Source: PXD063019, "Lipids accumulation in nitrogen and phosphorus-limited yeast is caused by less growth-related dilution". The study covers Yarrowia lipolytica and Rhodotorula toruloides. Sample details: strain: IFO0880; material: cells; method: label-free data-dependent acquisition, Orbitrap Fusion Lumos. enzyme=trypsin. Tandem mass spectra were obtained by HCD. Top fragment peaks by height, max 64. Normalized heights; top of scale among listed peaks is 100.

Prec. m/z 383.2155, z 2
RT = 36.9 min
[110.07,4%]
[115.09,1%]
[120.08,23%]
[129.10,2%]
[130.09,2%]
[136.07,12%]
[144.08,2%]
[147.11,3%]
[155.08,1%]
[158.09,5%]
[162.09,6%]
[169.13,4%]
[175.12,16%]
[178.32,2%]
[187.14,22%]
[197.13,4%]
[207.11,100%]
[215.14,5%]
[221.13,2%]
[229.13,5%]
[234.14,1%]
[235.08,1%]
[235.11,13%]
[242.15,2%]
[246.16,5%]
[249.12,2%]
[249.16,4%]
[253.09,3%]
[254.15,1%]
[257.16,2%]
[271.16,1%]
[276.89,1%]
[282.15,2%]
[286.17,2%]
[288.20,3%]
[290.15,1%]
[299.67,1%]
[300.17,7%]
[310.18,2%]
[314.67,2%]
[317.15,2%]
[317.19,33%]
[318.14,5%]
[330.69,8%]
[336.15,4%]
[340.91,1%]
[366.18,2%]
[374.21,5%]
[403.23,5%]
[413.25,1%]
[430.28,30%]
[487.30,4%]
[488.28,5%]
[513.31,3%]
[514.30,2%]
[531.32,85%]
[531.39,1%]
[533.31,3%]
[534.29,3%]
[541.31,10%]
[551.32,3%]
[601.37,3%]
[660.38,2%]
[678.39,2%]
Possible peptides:
1) SFTIAAR | confident
Theoretical neutral mass: 764.4181 Da; Mass error: -2.1 ppm; Bonds covered: 6 of 6; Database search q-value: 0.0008
Matched peaks:
y_1: 175.12
y_2: 246.16
y_3: 317.19
y_4: 430.28
y_5: 531.32
y_6: 678.39
b_2: 235.11
b_3: 336.15
y_1-NH3: 158.09
y_2-NH3: 229.13
y_3-NH3: 300.17
y_4-NH3: 413.25
y_5-H2O: 513.31
y_5-NH3: 514.30
y_5-H2O++: 257.16
y_6-H2O: 660.38
y_6-H2O++: 330.69
b_3-H2O: 318.14
a_2: 207.11
precursor-H2O++: 374.21
int(TI-CO): 187.14
int(TI-H2O): 197.13
int(TI): 215.14
int(FT-CO): 221.13
int(FT): 249.12
int(TIA): 286.17
Imm-F: 120.08